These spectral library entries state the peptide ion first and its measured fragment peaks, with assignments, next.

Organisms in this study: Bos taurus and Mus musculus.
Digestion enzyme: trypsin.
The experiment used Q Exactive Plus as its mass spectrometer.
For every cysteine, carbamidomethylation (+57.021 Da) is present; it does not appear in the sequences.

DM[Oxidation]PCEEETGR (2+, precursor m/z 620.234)
- mass 86.0968 i 3
- mass 129.1022 i 10
- mass 136.7278 i 2
- mass 171.0763 i 16
- mass 175.1184 i 4 assignment y1
- mass 176.0375 i 4
- mass 178.0535 i 18
- mass 181.0620 i 2
- mass 182.0447 i 74
- mass 199.0714 i 7 assignment b2-CH4SO
- mass 215.1388 i 8
- mass 220.0637 i 27
- mass 221.0582 i 2
- mass 230.0949 i 7 assignment int. PC-CO
- mass 232.1401 i 2 assignment y2
- mass 234.1483 i 2
- mass 243.1325 i 6
- mass 246.0415 i 14
- mass 252.0352 i 24
- mass 258.0898 i 10 assignment int. PC
- mass 263.0718 i 20 assignment b2
- mass 281.0616 i 20
- mass 305.0621 i 11
- mass 323.0714 i 14
- mass 333.1872 i 7 assignment y3
- mass 334.0911 i 7
- mass 352.1016 i 2
- mass 387.1322 i 3 assignment int. PCE
- mass 462.2289 i 7 assignment y4
- mass 489.2029 i 79 assignment y8^2
- mass 540.2864 i 3
- mass 588.2322 i 9 assignment precursor-CH4SO^2
- mass 591.2722 i 11 assignment y5
- mass 602.3087 i 7
- mass 610.2509 i 2
- mass 611.2501 i 3
- mass 617.2906 i 20
- mass 720.3116 i 19 assignment y6
- mass 880.3453 i 17 assignment y7
- mass 932.3670 i 2
- mass 977.2046 i 4
- mass 977.4003 i 100 assignment y8
- mass 996.3963 i 3
Assignment confidence: very strong